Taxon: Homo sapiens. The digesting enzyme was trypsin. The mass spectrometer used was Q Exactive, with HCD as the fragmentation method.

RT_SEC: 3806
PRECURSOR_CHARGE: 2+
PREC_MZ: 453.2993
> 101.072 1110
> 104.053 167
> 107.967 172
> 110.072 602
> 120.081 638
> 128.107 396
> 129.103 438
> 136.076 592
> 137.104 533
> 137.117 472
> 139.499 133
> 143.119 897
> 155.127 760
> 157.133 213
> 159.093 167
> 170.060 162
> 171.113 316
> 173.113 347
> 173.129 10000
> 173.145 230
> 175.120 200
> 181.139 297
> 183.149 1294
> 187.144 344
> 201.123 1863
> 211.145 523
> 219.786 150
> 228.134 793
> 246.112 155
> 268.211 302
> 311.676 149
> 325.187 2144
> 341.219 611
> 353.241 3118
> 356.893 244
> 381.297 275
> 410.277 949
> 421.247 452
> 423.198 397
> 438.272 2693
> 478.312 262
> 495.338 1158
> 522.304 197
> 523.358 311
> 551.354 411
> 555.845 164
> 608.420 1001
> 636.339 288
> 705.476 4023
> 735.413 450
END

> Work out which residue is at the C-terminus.
K, that is, lysine.

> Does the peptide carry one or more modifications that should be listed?
Affirmative: a heavy SILAC label on K8.

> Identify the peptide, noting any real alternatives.
TVPINLIK(+8)
Probability correct: 99%

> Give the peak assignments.
  137.117 y1-H2O
  155.127 y1
  173.129 a2
  183.149 internal-PI-CO
  201.123 b2
  211.145 internal-PI
  228.134 internal-IN
  268.211 y2
  325.187 internal-PIN
  341.219 internal-INL
  353.241 y6++
  381.297 y3
  438.272 internal-PINL
  478.312 y4-NH3
  495.338 y4
  551.354 internal-PINLI
  608.420 y5
  705.476 y6

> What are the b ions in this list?
b2.

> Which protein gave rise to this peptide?
Maleylacetoacetate isomerase (GSTZ1, O43708), residues 33 to 40.

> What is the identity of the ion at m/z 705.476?
m/z 705.476 is labelled y6, which refers to the last 6 residues (PINLIK), charge 1+.

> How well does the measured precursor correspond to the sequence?
A theoretical m/z of 453.2991 puts the error at +0.4 ppm.